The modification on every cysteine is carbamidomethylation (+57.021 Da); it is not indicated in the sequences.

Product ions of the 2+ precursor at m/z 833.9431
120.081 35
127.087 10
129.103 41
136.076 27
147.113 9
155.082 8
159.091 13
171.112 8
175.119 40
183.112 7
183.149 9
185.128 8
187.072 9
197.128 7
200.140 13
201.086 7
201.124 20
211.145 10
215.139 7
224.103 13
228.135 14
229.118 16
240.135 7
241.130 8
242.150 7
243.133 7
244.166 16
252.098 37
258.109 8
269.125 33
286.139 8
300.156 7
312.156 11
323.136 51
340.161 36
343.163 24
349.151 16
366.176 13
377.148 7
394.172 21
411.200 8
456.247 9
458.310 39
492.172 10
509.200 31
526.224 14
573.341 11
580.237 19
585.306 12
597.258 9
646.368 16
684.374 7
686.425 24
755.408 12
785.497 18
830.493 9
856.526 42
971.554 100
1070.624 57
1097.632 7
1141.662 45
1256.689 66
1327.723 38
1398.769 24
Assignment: (+26.02)-QNAADAVDAVLDAIVR (likely, 80%)
Neutral mass: 1665.872 Da
Fragment annotation: 175.119 is y(1); 458.310 is y(4); 573.341 is y(5); 686.425 is y(6); 785.497 is y(7); 856.526 is y(8); 971.554 is y(9); 1070.624 is y(10); 1141.662 is y(11); 1256.689 is y(12); 1327.723 is y(13); 1398.769 is y(14); 155.082 is b(1); 269.125 is b(2); 340.161 is b(3); 411.200 is b(4); 526.224 is b(5); 252.098 is b(2)-NH3; 323.136 is b(3)-NH3; 394.172 is b(4)-NH3; 509.200 is b(5)-NH3; 580.237 is b(6)-NH3; 127.087 is a(1); 241.130 is a(2); 171.112 is int(AV); 185.128 is int(AI); 187.072 is int(AD); 201.124 is int(LD-CO); 229.118 is int(LD); 258.109 is int(AAD); 286.139 is int(DAV); 300.156 is int(LDA)

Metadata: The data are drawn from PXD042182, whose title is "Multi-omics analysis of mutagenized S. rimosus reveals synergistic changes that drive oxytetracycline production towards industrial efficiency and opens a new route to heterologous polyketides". The sample derives from Streptomyces rimosus subsp. rimosus. Experimental condition: material: cells. Proteolysis: trypsin. What were the spectra measured on? Q Exactive HF. Fragments with a clear isotope pattern were recalculated as singly charged ions.